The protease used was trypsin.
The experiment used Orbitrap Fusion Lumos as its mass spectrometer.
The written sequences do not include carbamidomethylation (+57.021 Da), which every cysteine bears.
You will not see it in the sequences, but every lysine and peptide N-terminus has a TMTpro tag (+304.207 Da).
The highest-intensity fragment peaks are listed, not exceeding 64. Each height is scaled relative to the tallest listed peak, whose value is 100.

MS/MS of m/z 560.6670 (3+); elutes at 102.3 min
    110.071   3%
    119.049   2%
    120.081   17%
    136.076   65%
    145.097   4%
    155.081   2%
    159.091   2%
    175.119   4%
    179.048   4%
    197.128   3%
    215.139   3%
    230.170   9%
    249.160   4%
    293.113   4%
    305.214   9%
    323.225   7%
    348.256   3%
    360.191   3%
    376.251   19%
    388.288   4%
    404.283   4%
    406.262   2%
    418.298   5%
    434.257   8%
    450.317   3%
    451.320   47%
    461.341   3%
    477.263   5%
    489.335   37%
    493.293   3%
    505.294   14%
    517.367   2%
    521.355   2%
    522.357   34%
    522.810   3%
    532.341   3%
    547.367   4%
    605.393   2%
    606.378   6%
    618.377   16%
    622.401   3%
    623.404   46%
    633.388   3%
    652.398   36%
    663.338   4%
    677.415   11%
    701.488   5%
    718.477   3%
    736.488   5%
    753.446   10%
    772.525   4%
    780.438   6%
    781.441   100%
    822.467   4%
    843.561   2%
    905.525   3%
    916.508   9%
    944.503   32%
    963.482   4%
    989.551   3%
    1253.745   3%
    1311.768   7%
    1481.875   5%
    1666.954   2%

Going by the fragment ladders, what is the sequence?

The neutral mass is 1678.979 Da for the 3+ precursor at m/z 560.6670.

The y ladder begins at 19.018 (water plus a proton) and is read from the C-terminus:
y1 451.320: +432.302 = K(+304.21)
y2 522.357: +71.037 = A
y3 623.404: +101.047 = T
y4 736.488: +113.084 = L/I
From the final y ion to the whole peptide (MH+): 943.50 = residues left unassigned

b ladder as read from the N-terminus, with a proton (1.007) as the base:
b1 376.251: +375.244 = A with the terminal +304.21
b2 489.335: +113.084 = L/I
b3 652.398: +163.063 = Y
b4 781.441: +129.043 = E
b5 944.503: +163.062 = Y

The matched peptide is ALYEYLTAK, calculated mass 1678.979 Da. The masses do not tell L from I, so that choice is not read from the ladders.

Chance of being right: 0.99
Assigned peaks: {"781.44": "b4", "136.08": "imm(Y)", "451.32": "y1", "623.40": "y3", "489.34": "b2", "652.40": "b3", "522.36": "y2", "944.50": "b5", "376.25": "b1", "753.45": "a4", "916.51": "a5", "305.21": "whole tag", "606.38": "y3-NH3", "736.49": "y4", "293.11": "internal YE", "197.13": "internal LT-H2O", "348.26": "a1", "461.34": "a2", "718.48": "y4-H2O", "215.14": "internal LT", "605.39": "y3-H2O"}